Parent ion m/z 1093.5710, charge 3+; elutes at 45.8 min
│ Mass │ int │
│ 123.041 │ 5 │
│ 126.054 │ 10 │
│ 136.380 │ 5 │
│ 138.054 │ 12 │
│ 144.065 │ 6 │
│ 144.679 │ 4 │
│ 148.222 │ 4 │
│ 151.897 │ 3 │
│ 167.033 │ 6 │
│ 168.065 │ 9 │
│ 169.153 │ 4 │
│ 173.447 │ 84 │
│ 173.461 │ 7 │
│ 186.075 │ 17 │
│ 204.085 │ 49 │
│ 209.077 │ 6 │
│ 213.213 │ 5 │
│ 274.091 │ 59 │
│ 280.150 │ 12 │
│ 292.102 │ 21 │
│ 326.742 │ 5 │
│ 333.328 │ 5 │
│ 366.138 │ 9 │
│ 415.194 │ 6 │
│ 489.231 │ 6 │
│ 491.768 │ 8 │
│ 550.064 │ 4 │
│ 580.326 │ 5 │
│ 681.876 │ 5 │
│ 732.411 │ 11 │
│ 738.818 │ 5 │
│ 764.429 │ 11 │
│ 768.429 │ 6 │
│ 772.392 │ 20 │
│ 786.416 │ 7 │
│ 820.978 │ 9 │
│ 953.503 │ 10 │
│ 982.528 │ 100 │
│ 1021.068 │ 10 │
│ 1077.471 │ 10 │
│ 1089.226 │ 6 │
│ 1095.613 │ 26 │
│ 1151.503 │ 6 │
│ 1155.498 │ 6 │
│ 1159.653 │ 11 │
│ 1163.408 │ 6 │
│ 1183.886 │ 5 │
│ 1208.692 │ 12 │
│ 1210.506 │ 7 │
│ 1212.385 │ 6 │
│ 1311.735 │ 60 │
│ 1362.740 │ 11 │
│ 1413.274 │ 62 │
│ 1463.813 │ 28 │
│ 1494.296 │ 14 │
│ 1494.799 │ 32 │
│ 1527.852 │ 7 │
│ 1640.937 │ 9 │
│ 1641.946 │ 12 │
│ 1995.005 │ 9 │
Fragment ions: no assignments
Assignment: none found
Neutral mass: 3277.691 Da

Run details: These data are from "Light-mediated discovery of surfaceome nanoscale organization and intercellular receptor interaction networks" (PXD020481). Sample details: organism: Homo sapiens; material: purified holo-transferrin coupled to thiorhodamine singlet oxygen generator; biocytin-hydrazide: none; method: nanoLC reversed phase C18, Orbitrap Fusion Lumos, data-dependent acquisition. The protease here was trypsin. These are HCD spectra.